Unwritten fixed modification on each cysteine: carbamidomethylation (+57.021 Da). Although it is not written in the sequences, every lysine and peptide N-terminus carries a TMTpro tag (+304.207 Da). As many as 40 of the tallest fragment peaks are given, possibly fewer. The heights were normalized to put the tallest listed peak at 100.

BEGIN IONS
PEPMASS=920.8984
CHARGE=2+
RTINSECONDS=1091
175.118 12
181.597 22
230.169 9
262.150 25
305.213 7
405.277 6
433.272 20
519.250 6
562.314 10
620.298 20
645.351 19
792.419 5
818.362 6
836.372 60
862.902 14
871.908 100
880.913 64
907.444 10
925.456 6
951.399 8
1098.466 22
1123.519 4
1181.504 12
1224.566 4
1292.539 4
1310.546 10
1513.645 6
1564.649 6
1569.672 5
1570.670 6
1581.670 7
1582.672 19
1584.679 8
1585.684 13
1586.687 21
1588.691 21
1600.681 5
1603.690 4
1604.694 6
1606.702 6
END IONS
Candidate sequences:
- QET(ph)FDSETQESR: secure
Mods: phosphorylation on T3
Molecular formula: C66[13C]7H115N18[15N]2O33P
Calculated mass: 1839.7849 Da
Precursor mass error: -1.4 ppm
Explained intensity: 59%
Backbone bonds with an ion: 9 of 11
Protein's organism: Mus musculus
Observed mass: 1839.782 Da
Order not shown by the fragments: S6-E7, Q9-E10
Ion assignments: 175.118 = y1, 262.150 = y2, 519.250 = y4, 620.298 = y5, 836.372 = y7, 951.399 = y8, 1098.466 = y9, 433.272 = b1, 562.314 = b2, 818.362 = y7-18, 1181.504 = y10-98, 1310.546 = y11-98, 645.351 = b3-98, 792.419 = b4-98, 907.444 = b5-98, 1123.519 = b7-98, 1224.566 = b8-98, 405.277 = a1, 871.908 = precursor-98^2, 305.213 = tag ion

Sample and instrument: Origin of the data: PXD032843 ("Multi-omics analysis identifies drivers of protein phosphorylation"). Organism: Mus musculus. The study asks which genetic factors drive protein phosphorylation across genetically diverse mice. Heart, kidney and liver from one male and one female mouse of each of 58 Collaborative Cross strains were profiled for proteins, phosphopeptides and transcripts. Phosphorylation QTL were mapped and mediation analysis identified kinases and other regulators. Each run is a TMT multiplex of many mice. Sample conditions: strain: Collaborative Cross strains (mixed in multiplex); material: heart; treatment: fasted 6 hours; extract: Fe-NTA phosphopeptide enrichment; multiplexed samples: male and female mice of 58 Collaborative Cross strains plus pooled reference. Proteins were digested with trypsin. Fragmentation: HCD.